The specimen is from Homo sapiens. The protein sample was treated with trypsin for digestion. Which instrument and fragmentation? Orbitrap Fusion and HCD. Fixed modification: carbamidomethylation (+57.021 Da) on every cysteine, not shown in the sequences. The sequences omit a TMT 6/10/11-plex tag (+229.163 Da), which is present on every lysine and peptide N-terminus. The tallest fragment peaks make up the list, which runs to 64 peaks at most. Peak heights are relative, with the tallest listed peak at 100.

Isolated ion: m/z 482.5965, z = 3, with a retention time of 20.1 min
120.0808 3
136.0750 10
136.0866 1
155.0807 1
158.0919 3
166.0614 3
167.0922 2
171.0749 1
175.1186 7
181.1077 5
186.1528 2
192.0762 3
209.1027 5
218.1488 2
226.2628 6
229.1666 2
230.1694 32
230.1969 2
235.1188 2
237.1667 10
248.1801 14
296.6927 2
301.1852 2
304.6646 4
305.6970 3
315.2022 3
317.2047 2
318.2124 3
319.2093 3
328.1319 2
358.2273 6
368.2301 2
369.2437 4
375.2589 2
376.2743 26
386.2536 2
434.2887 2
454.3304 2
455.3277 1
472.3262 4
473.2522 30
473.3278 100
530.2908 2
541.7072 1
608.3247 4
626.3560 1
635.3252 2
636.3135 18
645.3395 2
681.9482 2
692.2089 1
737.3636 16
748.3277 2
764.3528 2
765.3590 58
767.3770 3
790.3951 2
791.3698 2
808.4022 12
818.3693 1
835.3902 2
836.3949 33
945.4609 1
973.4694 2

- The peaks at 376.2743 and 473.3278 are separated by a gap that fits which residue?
  Here the gap is 97.0535, a match for proline (P) with its residue mass of 97.0528.

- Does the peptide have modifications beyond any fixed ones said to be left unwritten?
  None to report.

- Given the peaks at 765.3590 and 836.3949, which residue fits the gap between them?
  Observed difference: 71.0359. Matching residue: alanine (A). Residue mass: 71.0371.

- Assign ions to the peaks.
  136.0750	immonium Y
181.1077	internal AH-CO
209.1027	internal AH
230.1694	tag ion
235.1188	internal HP
237.1667	y2++
305.6970	y3++
358.2273	b1
376.2743	y1
473.2522	b2
473.3278	y2
608.3247	a3
636.3135	b3
737.3636	a4
748.3277	b4-NH3
765.3590	b4
808.4022	a5
836.3949	b5

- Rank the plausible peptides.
  QDYEAHPK, probability 0.99

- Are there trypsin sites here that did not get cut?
  The peptide contains none.

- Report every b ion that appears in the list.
  b1, b2, b3, b4 and b5.

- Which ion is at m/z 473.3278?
  The annotation at m/z 473.3278 is y2, which stands for the last 2 residues (PK), charge 1+.